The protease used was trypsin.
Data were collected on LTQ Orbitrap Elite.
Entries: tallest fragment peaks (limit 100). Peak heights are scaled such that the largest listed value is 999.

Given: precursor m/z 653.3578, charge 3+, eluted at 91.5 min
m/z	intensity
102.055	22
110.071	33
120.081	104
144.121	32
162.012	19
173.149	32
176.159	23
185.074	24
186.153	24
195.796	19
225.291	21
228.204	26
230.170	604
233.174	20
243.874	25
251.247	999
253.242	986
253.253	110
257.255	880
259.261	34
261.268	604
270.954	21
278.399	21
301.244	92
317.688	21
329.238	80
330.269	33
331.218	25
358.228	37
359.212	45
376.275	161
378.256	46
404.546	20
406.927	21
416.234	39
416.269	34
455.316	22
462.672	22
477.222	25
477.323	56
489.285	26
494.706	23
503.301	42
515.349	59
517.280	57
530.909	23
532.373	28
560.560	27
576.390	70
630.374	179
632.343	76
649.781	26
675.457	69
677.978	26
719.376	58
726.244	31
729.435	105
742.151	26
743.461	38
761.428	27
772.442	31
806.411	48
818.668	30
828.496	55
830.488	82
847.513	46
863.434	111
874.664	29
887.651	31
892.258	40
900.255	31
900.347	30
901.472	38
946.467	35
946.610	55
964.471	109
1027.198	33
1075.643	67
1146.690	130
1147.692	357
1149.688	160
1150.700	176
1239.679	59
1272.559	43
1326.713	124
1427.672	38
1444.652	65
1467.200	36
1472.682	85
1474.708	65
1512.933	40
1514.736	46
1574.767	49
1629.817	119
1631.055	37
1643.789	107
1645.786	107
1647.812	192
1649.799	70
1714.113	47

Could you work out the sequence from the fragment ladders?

A precursor at m/z 653.3578 with charge 3+ means a neutral mass of 1957.052 Da.

With water plus a proton (19.018) as the starting point, the y ladder from the C-terminus reads:
y1 376.275: +357.257 = K(+229.16)
y2 532.373: +156.098 = R
y ion 847.513: +315.140 = possibly E + W (order not shown)
y ion 1239.679: +392.166 = residues left unassigned
y ion 1326.713: +87.034 = S
y ion 1629.817: +303.104 = residues left unassigned
From the last y ion to the intact peptide (MH+): 328.24 = V with the terminal +229.16

The b ladder begins at 1.007 (a proton) and is read from the N-terminus:
b1 329.238: +328.231 = V with the terminal +229.16
b2 416.269: +87.031 = S
b3 503.301: +87.032 = S
b4 632.343: +129.042 = E
b5 719.376: +87.033 = S
b6 806.411: +87.035 = S
b7 863.434: +57.023 = G
b8 964.471: +101.037 = T

Given the precursor mass, the b ion at 964.471 and the y ion at 847.513 break bonds that are 147.08 apart: F

Putting the steps together: (tmt)-VSSESSGTF[315.140]RK(tmt). This is not a full sequence.

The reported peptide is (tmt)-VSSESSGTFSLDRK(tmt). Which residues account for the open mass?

SLD weighs 315.143, for the gap of 315.140.
The peptide's calculated mass is 1957.052 Da.

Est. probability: 99%
Peak assignments:
  102.055 Imm-E
  120.081 Imm-F
  230.170 cleaved tag
  301.244 a1
  329.238 b1
  376.275 y1
  416.269 b2
  489.285 y6-17(2+)
  503.301 b3
  515.349 y2-17
  532.373 y2
  630.374 y3-17
  632.343 b4
  719.376 b5
  743.461 y4-17
  806.411 b6
  830.488 y5-17
  847.513 y5
  863.434 b7
  946.467 b8-18
  964.471 b8
  1239.679 y9
  1326.713 y10
  1629.817 y13